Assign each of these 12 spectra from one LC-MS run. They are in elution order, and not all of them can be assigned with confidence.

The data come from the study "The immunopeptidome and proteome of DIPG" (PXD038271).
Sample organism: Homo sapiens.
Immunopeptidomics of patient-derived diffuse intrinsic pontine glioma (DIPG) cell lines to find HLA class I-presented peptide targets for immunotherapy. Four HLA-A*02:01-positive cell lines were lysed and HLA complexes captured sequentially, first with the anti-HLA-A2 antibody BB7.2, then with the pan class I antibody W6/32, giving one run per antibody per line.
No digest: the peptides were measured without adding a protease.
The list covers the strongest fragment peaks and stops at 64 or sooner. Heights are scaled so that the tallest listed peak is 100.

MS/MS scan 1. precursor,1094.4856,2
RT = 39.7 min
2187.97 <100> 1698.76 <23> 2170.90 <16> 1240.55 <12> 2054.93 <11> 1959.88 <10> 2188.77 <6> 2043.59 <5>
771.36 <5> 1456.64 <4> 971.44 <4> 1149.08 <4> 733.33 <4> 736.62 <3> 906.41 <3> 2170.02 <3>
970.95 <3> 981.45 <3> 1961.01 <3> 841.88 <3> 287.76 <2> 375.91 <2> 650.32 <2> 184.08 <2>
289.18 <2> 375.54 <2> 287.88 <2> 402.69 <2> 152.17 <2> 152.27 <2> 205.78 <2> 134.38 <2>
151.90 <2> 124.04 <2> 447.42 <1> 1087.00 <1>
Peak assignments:
m/z 733.33: y6
m/z 1959.88: y17
m/z 771.36: b7
m/z 1240.55: b11
m/z 1698.76: b15
m/z 906.41: b16^2 +L
m/z 970.95: b17^2 +E
m/z 2054.93: b18 +N
m/z 971.44: y17-18^2
m/z 2187.97: p
Top candidate: [Acetyl]-ADSGLREPQEDSQKDLEND, fairly high, 90%
Precursor error: +0.1 ppm; Species: Homo sapiens; Measured neutral mass: 2186.957 Da

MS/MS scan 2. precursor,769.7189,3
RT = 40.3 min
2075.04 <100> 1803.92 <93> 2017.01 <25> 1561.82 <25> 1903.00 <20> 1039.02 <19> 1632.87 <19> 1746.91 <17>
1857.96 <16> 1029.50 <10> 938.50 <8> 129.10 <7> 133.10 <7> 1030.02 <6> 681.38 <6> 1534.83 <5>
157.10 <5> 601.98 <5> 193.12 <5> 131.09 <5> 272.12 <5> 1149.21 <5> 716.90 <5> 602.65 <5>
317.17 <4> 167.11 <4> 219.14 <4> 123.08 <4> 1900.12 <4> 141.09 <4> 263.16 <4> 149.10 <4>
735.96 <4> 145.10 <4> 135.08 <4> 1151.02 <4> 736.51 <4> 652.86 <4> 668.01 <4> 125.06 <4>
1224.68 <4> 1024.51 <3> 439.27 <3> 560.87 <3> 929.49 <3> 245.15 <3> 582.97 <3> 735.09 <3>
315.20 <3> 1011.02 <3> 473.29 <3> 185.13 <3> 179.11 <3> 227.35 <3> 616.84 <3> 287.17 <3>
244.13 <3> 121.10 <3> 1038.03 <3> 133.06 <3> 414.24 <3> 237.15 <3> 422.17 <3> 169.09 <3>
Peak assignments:
m/z 1224.68: b10
m/z 681.38: b11^2 +H
m/z 716.90: b12^2 +A
m/z 1561.82: b13 +E
m/z 1632.87: b14 +A
m/z 1746.91: b15 +N
m/z 1803.92: b16 +G
m/z 1903.00: b17 +V
m/z 2075.04: b19 +DG
m/z 1038.03: b19^2
m/z 272.12: y3-18
m/z 245.15: b4-17^2
m/z 1029.50: b19-17^2
Top candidate: LVHRYSVLQQHAEANGVDGVD, fairly high, 90%
Precursor error: -2.4 ppm; Species: Homo sapiens; Measured neutral mass: 2306.135 Da

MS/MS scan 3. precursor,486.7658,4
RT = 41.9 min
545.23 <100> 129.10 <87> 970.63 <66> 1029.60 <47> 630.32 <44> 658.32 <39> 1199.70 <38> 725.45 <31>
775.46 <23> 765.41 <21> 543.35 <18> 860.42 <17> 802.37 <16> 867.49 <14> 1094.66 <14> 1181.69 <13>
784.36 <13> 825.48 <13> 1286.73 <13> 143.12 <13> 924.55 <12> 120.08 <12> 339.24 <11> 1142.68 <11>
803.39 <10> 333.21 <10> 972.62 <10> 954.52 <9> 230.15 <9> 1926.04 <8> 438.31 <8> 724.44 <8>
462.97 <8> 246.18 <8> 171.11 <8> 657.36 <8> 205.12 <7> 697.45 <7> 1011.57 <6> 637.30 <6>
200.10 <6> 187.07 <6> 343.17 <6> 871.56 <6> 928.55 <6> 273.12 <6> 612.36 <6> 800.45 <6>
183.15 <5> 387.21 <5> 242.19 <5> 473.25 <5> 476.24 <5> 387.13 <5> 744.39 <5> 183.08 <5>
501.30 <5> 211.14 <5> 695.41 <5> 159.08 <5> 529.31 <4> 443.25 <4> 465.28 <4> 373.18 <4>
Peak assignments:
m/z 205.12: y2 +VS
m/z 333.21: y3 +K
m/z 543.35: y5 +PL
m/z 800.45: y7 +EQ
m/z 928.55: y8 +K
m/z 1029.60: y9 +T
m/z 1142.68: y10 +I
m/z 1199.70: y11 +G
m/z 1286.73: y12 +S
m/z 545.23: b5
m/z 273.12: b5^2
m/z 658.32: b6 +L
m/z 373.18: b7^2 +S
m/z 802.37: b8 +G
m/z 1181.69: y11-18
m/z 784.36: b8-18
m/z 630.32: a6
m/z 339.24: internal PLK
m/z 343.17: internal DRA
m/z 438.31: internal PLKV
Top candidate: SDRADLSGITKEQPLKVS, high, 99%
Precursor error: +0.9 ppm; Species: Bos taurus; Measured neutral mass: 1943.034 Da

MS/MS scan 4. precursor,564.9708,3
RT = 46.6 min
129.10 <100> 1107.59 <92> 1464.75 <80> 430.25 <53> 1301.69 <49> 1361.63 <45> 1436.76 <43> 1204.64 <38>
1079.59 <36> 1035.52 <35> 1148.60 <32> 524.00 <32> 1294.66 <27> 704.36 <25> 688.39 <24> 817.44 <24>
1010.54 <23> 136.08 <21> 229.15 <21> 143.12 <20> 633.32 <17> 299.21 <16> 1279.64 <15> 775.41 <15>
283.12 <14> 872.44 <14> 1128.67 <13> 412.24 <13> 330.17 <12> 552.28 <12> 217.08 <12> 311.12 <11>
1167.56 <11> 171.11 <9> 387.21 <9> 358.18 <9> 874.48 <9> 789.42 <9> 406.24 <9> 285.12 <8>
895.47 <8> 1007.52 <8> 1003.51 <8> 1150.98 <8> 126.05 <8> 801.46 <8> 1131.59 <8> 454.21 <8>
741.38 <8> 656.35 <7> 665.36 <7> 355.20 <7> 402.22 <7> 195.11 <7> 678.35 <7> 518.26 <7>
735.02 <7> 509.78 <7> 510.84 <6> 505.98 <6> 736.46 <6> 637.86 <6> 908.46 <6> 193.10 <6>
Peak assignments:
m/z 229.15: y2 +LP
m/z 171.11: b2 +AV
m/z 299.21: b3 +K
m/z 430.25: b4 +M
m/z 656.35: b6 +PE
m/z 1010.54: b9 +KEP
m/z 1107.59: b10 +P
m/z 1204.64: b11 +P
m/z 1301.69: b12 +P
m/z 1464.75: b13 +Y
m/z 789.42: b14^2 +L
m/z 1148.60: y10-18
m/z 412.24: b4-18
m/z 895.47: b8-18
m/z 143.12: a2
m/z 1079.59: a10
m/z 1436.76: a13
m/z 195.11: internal PP
m/z 355.20: internal PEK
m/z 358.18: internal PPY
m/z 552.28: internal PPPPY
m/z 665.36: internal PPPPYL
m/z 678.35: internal PEKEPP
m/z 136.08: Imm-Y
Top candidate: AVKMPEKEPPPPYLP, high, 99%
Precursor error: -3.0 ppm; Species: Homo sapiens; Measured neutral mass: 1691.891 Da

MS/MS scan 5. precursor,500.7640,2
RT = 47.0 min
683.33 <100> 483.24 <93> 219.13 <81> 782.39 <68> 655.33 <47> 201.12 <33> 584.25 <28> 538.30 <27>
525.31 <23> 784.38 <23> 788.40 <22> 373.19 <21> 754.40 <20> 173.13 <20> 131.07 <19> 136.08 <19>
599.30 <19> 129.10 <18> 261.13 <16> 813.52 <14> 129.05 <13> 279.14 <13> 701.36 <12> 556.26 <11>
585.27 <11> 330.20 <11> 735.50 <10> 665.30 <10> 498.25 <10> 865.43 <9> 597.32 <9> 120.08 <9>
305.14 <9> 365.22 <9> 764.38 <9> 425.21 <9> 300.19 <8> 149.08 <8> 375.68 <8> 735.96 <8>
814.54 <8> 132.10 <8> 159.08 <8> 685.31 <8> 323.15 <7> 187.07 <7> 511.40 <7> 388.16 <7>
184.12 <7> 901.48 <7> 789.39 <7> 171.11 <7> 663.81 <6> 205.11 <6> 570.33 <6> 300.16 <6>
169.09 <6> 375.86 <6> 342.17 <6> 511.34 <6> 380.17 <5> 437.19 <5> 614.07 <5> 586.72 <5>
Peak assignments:
m/z 219.13: y2 +TV
m/z 323.15: b3 +GQH
m/z 380.17: b4 +G
m/z 437.19: b5 +G
m/z 584.25: b6 +F
m/z 683.33: b7 +V
m/z 342.17: b7^2
m/z 782.39: b8 +V
m/z 201.12: y2-18
m/z 300.19: y3-18
m/z 305.14: b3-18
m/z 764.38: b8-18
m/z 865.43: b9-18
m/z 556.26: a6
m/z 655.33: a7
m/z 754.40: a8
m/z 120.08: Imm-F
Top candidate: GQHGGFVVTV, high, 99%
Precursor error: -0.3 ppm; Species: Homo sapiens; Measured neutral mass: 999.513 Da

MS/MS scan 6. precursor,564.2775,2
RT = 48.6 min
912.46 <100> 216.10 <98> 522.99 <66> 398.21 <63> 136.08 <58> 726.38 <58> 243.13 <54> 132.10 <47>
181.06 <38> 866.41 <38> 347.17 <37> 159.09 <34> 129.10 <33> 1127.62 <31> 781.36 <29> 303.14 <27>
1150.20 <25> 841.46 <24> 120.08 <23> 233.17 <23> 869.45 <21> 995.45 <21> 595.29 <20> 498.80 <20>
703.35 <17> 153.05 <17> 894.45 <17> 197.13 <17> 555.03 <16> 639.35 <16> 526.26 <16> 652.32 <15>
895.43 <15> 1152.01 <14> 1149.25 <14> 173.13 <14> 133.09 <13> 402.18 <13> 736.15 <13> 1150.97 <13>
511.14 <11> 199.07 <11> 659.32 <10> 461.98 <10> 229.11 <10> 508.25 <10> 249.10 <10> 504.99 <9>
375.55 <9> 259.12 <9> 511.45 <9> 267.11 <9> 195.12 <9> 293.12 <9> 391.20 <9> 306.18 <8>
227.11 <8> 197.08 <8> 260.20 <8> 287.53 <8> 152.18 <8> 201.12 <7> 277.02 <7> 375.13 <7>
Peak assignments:
m/z 132.10: y1 +I
m/z 398.21: y3 +HE
m/z 526.26: y4 +Q
m/z 639.35: y5 +L
m/z 726.38: y6 +S
m/z 912.46: y7 +W
m/z 216.10: b2 +SQ
m/z 402.18: b3 +W
m/z 243.13: y2-18
m/z 508.25: y4-18
m/z 894.45: y7-18
m/z 895.43: y7-17
m/z 199.07: b2-17
m/z 159.09: Imm-W
Top candidate: SQWSLQHEI, high, 99%
Precursor error: -0.2 ppm; Species: Homo sapiens; Measured neutral mass: 1126.540 Da

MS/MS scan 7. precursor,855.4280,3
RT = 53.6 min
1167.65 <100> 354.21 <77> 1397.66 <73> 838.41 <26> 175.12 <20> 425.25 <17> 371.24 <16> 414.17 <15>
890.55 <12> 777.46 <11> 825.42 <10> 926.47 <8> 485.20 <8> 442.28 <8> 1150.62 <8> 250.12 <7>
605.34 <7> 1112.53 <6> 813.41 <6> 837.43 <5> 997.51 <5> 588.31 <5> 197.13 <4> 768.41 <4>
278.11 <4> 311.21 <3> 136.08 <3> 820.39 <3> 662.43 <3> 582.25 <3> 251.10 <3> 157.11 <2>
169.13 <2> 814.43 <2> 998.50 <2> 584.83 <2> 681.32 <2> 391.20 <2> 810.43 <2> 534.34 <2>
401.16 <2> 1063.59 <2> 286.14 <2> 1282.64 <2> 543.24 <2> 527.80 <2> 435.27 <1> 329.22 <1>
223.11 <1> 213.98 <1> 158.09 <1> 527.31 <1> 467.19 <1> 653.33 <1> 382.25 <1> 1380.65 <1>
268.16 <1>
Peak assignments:
m/z 175.12: y1 +R
m/z 1167.65: y9
m/z 1282.64: b10
m/z 1397.66: b11 +D
m/z 820.39: b13^2 +EI
m/z 158.09: y1-17
m/z 1150.62: y9-17
m/z 1380.65: y11-17
m/z 825.42: y13-17^2
m/z 136.08: Imm-Y
Top candidate: [Gln->pyro-Glu]-QQEMELRRLDDEIGRKVYM[Oxidation]R, low, 55%; something else, low, 45%
Measured neutral mass: 2563.262 Da

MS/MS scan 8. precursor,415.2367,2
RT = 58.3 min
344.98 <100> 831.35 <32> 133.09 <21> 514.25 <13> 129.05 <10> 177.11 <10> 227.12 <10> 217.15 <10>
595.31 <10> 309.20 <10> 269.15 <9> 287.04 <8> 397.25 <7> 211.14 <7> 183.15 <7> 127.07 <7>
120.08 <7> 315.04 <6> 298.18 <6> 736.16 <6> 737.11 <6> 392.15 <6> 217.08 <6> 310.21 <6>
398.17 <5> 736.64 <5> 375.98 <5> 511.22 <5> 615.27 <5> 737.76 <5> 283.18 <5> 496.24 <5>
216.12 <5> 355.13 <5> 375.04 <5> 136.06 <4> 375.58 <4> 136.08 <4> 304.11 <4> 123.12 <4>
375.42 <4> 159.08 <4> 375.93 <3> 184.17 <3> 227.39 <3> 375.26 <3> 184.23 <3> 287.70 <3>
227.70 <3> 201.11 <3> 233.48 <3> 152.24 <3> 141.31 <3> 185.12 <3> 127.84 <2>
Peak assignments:
m/z 217.15: y2 +VV
m/z 217.08: b2 +SE
m/z 304.11: b3 +S
m/z 514.25: b5 +PI
m/z 496.24: b5-18
m/z 595.31: b6-18
Top candidate: SESPIVVV, fairly high, 90%
Precursor error: -0.5 ppm; Measured neutral mass: 828.459 Da

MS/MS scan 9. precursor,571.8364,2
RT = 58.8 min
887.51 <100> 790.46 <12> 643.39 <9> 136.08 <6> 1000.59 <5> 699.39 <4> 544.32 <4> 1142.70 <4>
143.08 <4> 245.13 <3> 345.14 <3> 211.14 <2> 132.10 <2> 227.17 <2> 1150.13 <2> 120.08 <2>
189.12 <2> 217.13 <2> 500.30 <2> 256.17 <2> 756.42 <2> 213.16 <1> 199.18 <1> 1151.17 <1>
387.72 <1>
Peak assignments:
m/z 132.10: y1 +L
m/z 189.12: y2 +G
m/z 544.32: y5 +RQA
m/z 643.39: y6 +V
m/z 790.46: y7 +F
m/z 887.51: y8 +P
m/z 1000.59: y9 +L
m/z 143.08: b2 +AA
m/z 256.17: b3 +L
m/z 211.14: internal LP
m/z 217.13: internal PF-28
m/z 245.13: internal PF
m/z 500.30: internal PFVR
m/z 699.39: internal PFVRQA
m/z 120.08: Imm-F
Top candidate: AALPFVRQAGL, high, 99%
Precursor error: -2.2 ppm; Species: Homo sapiens; Measured neutral mass: 1141.658 Da

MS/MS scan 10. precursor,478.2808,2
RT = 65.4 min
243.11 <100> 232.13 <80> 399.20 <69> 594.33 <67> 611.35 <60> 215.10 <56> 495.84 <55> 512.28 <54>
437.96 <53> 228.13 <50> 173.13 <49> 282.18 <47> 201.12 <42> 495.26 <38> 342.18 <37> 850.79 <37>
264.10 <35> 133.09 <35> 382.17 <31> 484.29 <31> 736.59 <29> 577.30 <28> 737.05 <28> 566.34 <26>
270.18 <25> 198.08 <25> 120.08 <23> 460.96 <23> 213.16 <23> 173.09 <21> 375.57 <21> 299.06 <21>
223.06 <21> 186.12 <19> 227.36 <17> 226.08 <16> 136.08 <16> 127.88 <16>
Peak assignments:
m/z 232.13: y2 +NV
m/z 243.11: b2 +NQ
m/z 342.18: b3 +V
m/z 399.20: b4 +G
m/z 512.28: b5 +I
m/z 611.35: b6 +V
m/z 215.10: y2-17
m/z 226.08: b2-17
m/z 382.17: b4-17
m/z 495.26: b5-17
m/z 594.33: b6-17
m/z 484.29: a5
m/z 213.16: internal IV
m/z 228.13: internal QV
m/z 270.18: internal VGI
Top candidate: NQVGIVLNV, high, 99%
Precursor error: -2.9 ppm; Species: Homo sapiens; Measured neutral mass: 954.547 Da

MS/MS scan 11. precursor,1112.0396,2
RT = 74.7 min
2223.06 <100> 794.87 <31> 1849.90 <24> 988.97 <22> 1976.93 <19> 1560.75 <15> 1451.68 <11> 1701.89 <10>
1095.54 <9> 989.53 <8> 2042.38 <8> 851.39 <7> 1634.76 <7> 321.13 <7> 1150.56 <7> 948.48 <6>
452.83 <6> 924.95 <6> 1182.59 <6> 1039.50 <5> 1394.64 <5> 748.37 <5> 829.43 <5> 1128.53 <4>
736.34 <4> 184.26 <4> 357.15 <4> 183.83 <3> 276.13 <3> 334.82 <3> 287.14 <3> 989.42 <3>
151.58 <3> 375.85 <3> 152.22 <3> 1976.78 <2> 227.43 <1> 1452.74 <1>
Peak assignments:
m/z 829.43: y7
m/z 1128.53: y10 +SPD
m/z 748.37: b6
m/z 948.48: b8 +TV
m/z 1095.54: b9 +F
m/z 1182.59: b10 +S
m/z 1394.64: b12 +PD
m/z 1451.68: b13 +G
m/z 794.87: b14^2 +H
m/z 924.95: b16^2 +LF
m/z 1976.93: b17 +Q
m/z 988.97: b17^2
m/z 2223.06: p
Top candidate: [Acetyl]-SYDRAITVFSPDGHLFQVE, high, 99%
Precursor error: +0.1 ppm; Species: Homo sapiens; Measured neutral mass: 2222.065 Da

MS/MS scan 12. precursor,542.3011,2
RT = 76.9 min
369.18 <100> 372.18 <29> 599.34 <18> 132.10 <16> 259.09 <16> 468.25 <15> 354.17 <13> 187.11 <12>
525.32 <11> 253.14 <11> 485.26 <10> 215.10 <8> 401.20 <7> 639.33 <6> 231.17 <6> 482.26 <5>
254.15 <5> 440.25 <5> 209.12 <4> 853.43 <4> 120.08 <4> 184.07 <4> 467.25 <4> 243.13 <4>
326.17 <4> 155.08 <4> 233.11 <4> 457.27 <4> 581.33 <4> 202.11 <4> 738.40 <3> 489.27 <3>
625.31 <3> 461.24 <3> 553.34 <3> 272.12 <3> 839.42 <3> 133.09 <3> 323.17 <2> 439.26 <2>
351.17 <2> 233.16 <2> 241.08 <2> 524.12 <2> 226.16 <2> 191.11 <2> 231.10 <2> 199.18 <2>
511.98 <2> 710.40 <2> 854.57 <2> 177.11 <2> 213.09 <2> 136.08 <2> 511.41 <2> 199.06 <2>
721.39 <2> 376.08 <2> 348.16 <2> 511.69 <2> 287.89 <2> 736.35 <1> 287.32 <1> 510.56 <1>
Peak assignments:
m/z 132.10: y1 +L
m/z 231.17: y2 +V
m/z 599.34: y6
m/z 259.09: b2 +EE
m/z 372.18: b3 +L
m/z 485.26: b4 +L
m/z 639.33: b6 +PG
m/z 738.40: b7 +V
m/z 853.43: b8 +D
m/z 581.33: y6-18
m/z 241.08: b2-18
m/z 354.17: b3-18
m/z 467.25: b4-18
m/z 231.10: a2
m/z 457.27: a4
m/z 710.40: a7
m/z 254.15: internal PGV
m/z 272.12: internal GVD
m/z 369.18: internal PGVD
m/z 468.25: internal PGVDV
Top candidate: EELLPGVDVL, high, 99%
Precursor error: +1.6 ppm; Species: Homo sapiens; Measured neutral mass: 1082.588 Da